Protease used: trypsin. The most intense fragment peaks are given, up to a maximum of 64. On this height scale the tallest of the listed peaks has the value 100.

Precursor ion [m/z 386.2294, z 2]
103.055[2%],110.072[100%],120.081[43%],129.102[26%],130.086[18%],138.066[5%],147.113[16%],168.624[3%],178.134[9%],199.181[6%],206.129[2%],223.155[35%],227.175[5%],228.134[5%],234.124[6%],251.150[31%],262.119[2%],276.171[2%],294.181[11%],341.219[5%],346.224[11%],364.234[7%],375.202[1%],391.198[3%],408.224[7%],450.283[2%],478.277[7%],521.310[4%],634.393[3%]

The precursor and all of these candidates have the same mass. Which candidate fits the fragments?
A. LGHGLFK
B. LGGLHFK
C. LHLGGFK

Candidate C, LHLGGFK. The matched b and y ions number 3 for A, 5 for B and 7 for C.

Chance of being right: 0.95
Peak labels: [(110.07, "immonium H"), (120.08, "immonium F"), (129.10, "y1-18"), (130.09, "y1-17"), (147.11, "y1"), (223.16, "a2"), (228.13, "int(LGG)"), (251.15, "b2"), (262.12, "int(GGF)"), (276.17, "y2-18"), (294.18, "y2"), (346.22, "b3-18"), (364.23, "b3"), (375.20, "int(LGGF)"), (391.20, "y4-17"), (408.22, "y4"), (450.28, "a5"), (478.28, "b5"), (521.31, "y5")]